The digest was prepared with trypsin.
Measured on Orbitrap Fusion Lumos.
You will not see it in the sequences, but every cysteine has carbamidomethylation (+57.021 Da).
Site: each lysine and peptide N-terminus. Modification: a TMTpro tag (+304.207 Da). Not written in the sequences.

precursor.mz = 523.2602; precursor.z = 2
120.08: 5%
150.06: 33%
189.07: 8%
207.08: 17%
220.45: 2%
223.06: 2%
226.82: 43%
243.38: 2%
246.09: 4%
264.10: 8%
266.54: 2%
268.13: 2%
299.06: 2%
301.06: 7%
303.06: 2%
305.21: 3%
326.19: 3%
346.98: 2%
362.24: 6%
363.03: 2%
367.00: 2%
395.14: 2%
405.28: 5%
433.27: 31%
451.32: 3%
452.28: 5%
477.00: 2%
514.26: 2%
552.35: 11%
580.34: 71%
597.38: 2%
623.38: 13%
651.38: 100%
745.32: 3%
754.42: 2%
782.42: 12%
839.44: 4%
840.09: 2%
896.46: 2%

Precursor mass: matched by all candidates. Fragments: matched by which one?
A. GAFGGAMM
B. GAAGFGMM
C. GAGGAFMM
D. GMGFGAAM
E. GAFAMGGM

E fits best. Matches (b and y ions) = 5 for A, 4 for B, 4 for C, 3 for D and 11 for E.

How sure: 99%
Ions assigned:
Imm-F 120.08
y1 150.06
y2-H2O 189.07
y2 207.08
y3-H2O 246.09
y3 264.10
tag ion 305.21
b1 362.24
y4 395.14
a2 405.28
b2 433.27
prec-H2O++ 514.26
a3 552.35
b3 580.34
a4 623.38
b4 651.38
a5 754.42
b5 782.42
b6 839.44
b7 896.46